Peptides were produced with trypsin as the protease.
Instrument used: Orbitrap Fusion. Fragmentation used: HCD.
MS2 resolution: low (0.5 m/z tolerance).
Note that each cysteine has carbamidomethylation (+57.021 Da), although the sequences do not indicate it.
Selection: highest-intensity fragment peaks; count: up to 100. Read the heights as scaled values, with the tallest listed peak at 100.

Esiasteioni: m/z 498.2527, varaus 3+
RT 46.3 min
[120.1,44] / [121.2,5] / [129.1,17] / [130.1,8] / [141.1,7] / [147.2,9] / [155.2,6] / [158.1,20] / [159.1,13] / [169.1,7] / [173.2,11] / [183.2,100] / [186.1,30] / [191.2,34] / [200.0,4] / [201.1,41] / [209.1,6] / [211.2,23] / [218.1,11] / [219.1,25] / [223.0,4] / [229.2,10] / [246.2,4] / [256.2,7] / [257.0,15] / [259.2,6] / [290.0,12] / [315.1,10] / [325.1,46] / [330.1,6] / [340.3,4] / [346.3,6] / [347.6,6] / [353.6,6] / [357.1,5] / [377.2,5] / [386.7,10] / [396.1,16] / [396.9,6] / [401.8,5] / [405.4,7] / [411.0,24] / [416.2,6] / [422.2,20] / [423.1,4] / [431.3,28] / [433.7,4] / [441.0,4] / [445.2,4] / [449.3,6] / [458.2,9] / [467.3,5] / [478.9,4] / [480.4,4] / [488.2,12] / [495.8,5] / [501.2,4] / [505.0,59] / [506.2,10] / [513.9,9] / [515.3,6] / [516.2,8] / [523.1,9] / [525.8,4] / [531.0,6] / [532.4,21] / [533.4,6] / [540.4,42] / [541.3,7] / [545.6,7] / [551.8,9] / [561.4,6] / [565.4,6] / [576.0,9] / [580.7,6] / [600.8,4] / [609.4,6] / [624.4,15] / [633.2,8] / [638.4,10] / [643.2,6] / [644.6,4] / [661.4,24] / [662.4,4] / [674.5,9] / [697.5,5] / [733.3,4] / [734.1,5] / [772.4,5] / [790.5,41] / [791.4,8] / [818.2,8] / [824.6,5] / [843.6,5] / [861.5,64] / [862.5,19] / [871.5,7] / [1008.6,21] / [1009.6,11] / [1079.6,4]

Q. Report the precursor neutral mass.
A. The calculation (m/z − 1.00728) × 3 returns 1491.736 Da.

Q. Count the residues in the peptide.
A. Number of residues: 13.

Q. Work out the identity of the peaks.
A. 120.1 (imm(F)), 129.1 (y1-18), 147.2 (y1), 159.1 (imm(W)), 201.1 (a2), 211.2 (b2-18), 218.1 (y2), 229.2 (b2), 315.1 (a3), 346.3 (y3), 386.7 (y6-18(2+)), 396.1 (y6(2+)), 431.3 (y7(2+)), 467.3 (b5-18), 505.0 (y8(2+)), 532.4 (y4), 533.4 (y4 isotope), 540.4 (y9(2+)), 576.0 (y10(2+)), 633.2 (y11(2+)), 638.4 (b11(2+)), 661.4 (y5), 662.4 (y5 isotope), 790.5 (y6), 791.4 (y6 isotope), 861.5 (y7), 862.5 (y7 isotope), 1008.6 (y8), 1009.6 (y8 isotope), 1079.6 (y9)

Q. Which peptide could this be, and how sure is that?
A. EVNAAFAEEWKAK
Probability correct: 0.99
Lower-ranked matches: none in contention

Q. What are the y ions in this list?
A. y1, y2, y3, y4, y5, y6, y7, y8, y9, y10 and y11.

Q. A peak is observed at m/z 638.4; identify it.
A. The identity of the m/z 638.4 peak is b11(2+): the first 11 residues (EVNAAFAEEWK), charge 2+.